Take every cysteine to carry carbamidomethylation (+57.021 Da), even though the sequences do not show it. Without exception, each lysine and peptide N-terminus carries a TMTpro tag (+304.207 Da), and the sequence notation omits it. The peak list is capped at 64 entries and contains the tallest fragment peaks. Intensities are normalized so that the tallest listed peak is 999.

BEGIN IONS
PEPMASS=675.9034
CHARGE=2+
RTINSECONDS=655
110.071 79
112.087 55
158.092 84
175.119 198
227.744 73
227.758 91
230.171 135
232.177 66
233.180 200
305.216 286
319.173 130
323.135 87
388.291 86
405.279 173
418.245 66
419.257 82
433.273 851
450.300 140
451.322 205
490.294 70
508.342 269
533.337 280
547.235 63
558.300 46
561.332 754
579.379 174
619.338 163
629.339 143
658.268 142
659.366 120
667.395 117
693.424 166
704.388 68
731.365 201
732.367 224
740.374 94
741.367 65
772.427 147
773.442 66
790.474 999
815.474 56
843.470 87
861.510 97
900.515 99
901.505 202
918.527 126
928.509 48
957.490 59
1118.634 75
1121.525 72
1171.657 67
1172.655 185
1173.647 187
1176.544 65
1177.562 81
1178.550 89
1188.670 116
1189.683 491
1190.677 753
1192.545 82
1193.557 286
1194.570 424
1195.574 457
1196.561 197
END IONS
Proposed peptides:
* QQPNAGK [0.98]
Modified residues: only the fixed ones | Matched intensity: 42% | Bonds covered: 6 of 6 | From protein: Integrin beta-4 (ITGB4, P16144) | Residues: 871-877 | Taxon: Homo sapiens
Explained peaks:
| m/z | ion |
|---|---|
| 451.32 | y1 |
| 508.34 | y2 |
| 579.38 | y3 |
| 693.42 | y4 |
| 790.47 | y5 |
| 918.53 | y6 |
| 433.27 | b1 |
| 561.33 | b2 |
| 772.43 | b4 |
| 843.47 | b5 |
| 773.44 | y5-NH3 |
| 901.51 | y6-NH3 |
| 405.28 | a1 |
| 533.34 | a2 |
| 815.47 | a5 |
| 667.40 | prec-NH3^2+ |
| 305.22 | tag ion |

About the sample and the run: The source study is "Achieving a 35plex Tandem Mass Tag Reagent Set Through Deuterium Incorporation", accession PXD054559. Taxonomy: Homo sapiens. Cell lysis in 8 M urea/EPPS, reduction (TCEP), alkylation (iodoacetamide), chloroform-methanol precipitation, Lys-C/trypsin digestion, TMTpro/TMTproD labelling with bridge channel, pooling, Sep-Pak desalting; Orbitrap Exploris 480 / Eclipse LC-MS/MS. Recorded for this sample: material: cells. The enzyme used for digestion was trypsin. Fragmentation type: HCD.